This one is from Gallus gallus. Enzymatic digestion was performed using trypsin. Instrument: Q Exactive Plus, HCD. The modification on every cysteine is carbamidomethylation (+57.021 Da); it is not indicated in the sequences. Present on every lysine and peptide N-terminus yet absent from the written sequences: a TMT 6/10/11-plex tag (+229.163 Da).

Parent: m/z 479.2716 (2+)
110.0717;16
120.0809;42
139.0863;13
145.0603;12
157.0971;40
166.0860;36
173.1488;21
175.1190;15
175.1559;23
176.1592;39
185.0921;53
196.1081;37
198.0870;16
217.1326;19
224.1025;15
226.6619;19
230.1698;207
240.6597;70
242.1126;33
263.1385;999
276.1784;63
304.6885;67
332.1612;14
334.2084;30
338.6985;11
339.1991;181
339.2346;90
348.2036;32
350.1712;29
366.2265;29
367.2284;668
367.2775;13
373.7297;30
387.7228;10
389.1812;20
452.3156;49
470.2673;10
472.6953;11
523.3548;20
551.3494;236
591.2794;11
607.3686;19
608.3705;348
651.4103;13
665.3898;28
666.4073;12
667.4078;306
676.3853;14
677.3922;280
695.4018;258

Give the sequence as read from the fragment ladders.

Charge 2+ and m/z 479.2716 put the neutral mass of the precursor at 956.529 Da.

y series (read from the C-terminus; start 19.018, water plus a proton):
y1 166.0860: +147.0682 = F
y2 263.1385: +97.0525 = P
y3 350.1712: +87.0327 = S
Remaining mass between the last y ion and MH+: 607.36 = a stretch that the mass alone does not identify

Take a proton (1.007) as the start and read the b series from the N-terminus:
b1 367.2284: +366.2211 = H with the terminal +229.16
b3 551.3494: +184.1210 = a gap consistent with A + L/I
b4 608.3705: +57.0211 = G
b5 695.4018: +87.0313 = S
Delta (MH+ - H2O - last b): 244.12 = a gap consistent with F + P, or L/I + M

So far the sequence reads H(184.1210 Da)GSPF, with masses in place of the unread parts.

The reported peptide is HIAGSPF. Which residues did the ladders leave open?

IA weighs 184.121, for the gap of 184.1210.
Total: 956.528 Da calculated, 956.529 Da from the precursor.

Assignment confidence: fairly high, 95%
Interpreted peaks: 110.0717 (imm(H)); 120.0809 (imm(F)); 145.0603 (int GS); 157.0971 (int SP-CO); 166.0860 (y1); 185.0921 (int SP); 224.1025 (int GSP-H2O); 230.1698 (intact tag); 242.1126 (int GSP); 263.1385 (y2); 304.6885 (b4^2+); 332.1612 (y3-H2O); 339.1991 (b5-H2O^2+); 339.2346 (a1); 348.2036 (b5^2+); 350.1712 (y3); 367.2284 (b1); 387.7228 (b6-H2O^2+); 389.1812 (y4-H2O); 452.3156 (a2); 470.2673 (parent-H2O^2+); 523.3548 (a3); 551.3494 (b3); 608.3705 (b4); 667.4078 (a5); 677.3922 (b5-H2O); 695.4018 (b5)